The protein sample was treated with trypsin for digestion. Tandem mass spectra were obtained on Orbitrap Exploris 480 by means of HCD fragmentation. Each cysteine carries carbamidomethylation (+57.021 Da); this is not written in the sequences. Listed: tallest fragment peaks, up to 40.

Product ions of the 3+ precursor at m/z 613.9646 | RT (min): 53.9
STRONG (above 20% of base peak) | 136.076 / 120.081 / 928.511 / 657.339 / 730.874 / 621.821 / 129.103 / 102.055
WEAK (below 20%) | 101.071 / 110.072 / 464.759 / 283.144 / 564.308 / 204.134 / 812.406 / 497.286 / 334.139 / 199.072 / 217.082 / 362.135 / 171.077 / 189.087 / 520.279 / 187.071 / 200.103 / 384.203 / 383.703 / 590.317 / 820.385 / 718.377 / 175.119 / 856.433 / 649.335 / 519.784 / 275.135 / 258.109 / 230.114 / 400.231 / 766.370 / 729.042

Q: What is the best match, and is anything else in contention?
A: ESYFADAQPLQKEEGK (almost certain)

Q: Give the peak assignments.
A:
imm Q	101.071
a1	102.055
imm F	120.081
y1-H2O	129.103
imm Y	136.076
int AD	187.071
a2	189.087
b2-H2O	199.072
int AQ	200.103
y2	204.134
b2	217.082
int ADA	258.109
int FAD	334.139
b3-H2O	362.135
y8 2+	464.759
y9-H2O 2+	519.784
y9-NH3 2+	520.279
y10 2+	564.308
y5	590.317
y11 2+	621.821
y12 2+	657.339
y6	718.377
y13 2+	730.874
y14 2+	812.406
y8	928.511